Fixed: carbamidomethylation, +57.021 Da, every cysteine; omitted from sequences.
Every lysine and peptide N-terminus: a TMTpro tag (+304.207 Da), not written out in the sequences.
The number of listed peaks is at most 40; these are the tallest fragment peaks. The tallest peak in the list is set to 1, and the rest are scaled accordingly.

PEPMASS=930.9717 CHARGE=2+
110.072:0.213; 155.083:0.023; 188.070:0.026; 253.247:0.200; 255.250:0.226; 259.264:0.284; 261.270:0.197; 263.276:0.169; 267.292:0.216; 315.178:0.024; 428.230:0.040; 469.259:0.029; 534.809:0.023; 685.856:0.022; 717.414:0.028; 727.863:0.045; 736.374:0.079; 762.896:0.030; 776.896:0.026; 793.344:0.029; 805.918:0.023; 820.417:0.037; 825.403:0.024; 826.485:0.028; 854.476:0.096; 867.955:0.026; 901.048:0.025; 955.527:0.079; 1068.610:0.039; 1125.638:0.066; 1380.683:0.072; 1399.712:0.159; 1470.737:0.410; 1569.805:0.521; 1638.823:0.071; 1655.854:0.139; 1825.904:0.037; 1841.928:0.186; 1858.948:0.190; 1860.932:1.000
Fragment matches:
110.072: immonium H
534.809: b7++
717.414: b4+
776.896: b12-NH3++
793.344: y7+
820.417: b13-NH3++
826.485: a5+
854.476: b5+
955.527: b6+
1068.610: b7+
1125.638: b8+
1399.712: b10+
1470.737: b11+
1569.805: b12+
1638.823: b13-H2O+
1860.932: p+
Proposed peptide: INNAHTIGCNAVSW (high)
Formula: C74[13C]7H126N22[15N]2O24S
Calculated monoisotopic mass: 1859.9273 Da
Bonds covered: 8 of 13
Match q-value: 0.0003
Measured neutral mass: 1859.929 Da
Cleavage: one end was not made by the enzyme
Order taken from the database: I1-A4, C9-N10, S13-W14

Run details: The biological source of the sample is Cricetulus griseus. Experimental condition: run type: fraction series; strain: CHO-K1 GS; material: cells; extract: tryptic peptides, high pH reversed-phase fraction; fraction: fraction 3. Protease used: trypsin. Acquisition instrument: timsTOF Pro.